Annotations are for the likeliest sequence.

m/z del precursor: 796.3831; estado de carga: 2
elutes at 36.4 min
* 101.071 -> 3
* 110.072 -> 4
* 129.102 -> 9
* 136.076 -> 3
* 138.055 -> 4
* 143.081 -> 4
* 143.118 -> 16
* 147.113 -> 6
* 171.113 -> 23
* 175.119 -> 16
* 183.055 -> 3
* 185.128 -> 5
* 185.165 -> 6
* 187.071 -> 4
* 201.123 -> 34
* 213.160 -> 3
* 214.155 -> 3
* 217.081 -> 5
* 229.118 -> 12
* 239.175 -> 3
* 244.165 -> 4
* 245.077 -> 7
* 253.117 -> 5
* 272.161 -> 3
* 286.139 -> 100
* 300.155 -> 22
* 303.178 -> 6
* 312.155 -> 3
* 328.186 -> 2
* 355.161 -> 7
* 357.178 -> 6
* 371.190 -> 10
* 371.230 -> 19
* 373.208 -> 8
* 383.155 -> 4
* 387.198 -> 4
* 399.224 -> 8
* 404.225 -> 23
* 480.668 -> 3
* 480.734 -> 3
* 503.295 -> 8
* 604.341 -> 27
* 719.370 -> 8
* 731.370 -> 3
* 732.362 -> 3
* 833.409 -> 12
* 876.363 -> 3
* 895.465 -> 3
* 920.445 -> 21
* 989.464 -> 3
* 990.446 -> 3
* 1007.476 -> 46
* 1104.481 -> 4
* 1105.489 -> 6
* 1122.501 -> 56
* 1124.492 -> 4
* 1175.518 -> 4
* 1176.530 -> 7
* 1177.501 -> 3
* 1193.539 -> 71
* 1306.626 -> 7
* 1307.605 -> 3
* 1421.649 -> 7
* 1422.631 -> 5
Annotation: [(101.07, "immonium Q"), (143.12, "a2+"), (171.11, "b2+"), (175.12, "y1+"), (185.13, "IA internal"), (187.07, "AD internal"), (201.12, "TV internal"), (217.08, "DT internal"), (229.12, "DI internal"), (286.14, "b3+"), (300.16, "ADI internal"), (303.18, "y2+"), (371.19, "ADIA internal"), (371.23, "a4+"), (387.20, "y3-NH3+"), (399.22, "b4+"), (404.23, "y3+"), (503.30, "y4+"), (604.34, "y5+"), (719.37, "y6+"), (833.41, "y7+"), (920.45, "y8+"), (989.46, "y9-H2O+"), (990.45, "y9-NH3+"), (1007.48, "y9+"), (1122.50, "y10+"), (1193.54, "y11+"), (1306.63, "y12+"), (1421.65, "y13+")]
Putative IDs:
  VADIADSSNDTVTQR (0.99)
Mods: none
Elemental formula: C63H106N20O28
Calculated monoisotopic mass: 1590.7485 Da
Mass error: +1.9 ppm
Intensity explained: 79%
Bond coverage: 13 of 14
Protein: Probable ATP-dependent RNA helicase DDX56 (Ddx56, Q9VRI0)
Location: 115-129
Protein's organism: Drosophila melanogaster

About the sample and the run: Organism: Drosophila melanogaster. Peptides were produced with trypsin as the protease. Fragmentation: HCD; instrument: Q Exactive.